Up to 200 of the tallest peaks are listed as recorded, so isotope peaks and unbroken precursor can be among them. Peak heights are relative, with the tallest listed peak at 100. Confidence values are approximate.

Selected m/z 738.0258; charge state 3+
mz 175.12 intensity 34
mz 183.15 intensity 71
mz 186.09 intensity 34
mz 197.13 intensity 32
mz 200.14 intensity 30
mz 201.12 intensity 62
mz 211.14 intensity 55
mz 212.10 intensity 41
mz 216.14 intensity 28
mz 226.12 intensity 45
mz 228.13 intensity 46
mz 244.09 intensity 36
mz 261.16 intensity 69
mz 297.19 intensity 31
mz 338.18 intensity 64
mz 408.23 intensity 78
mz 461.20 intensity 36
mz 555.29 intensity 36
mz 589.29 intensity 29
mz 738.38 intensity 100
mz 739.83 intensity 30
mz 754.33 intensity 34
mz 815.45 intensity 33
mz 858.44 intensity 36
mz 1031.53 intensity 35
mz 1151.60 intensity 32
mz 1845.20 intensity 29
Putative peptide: FTVQYDIQDASEFLFFNK
Assignment confidence: high, 90%
Modified residues: none
Molecular formula: C105H146N22O31
Mass error: +1.4 ppm
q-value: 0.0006
From protein: Protein HflK (hflK, Q1LLJ8)
Residues: 200-217
Taxon: Cupriavidus metallidurans
Neutral mass: 2211.056 Da
Peak assignments:
ion	m/z
y2	261.16
y3	408.23
y4	555.29
y6	815.45
y8	1031.53
b6	754.33

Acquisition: Organism of origin: Cupriavidus metallidurans CH34. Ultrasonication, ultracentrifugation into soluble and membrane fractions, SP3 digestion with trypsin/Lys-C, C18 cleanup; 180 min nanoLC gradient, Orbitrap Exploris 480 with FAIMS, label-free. Recorded for this sample: medium: Tris-buffered mineral salt medium with sodium gluconate. The peptides result from digestion with trypsin. Spectra were acquired by HCD fragmentation; the instrument was Orbitrap Exploris 480.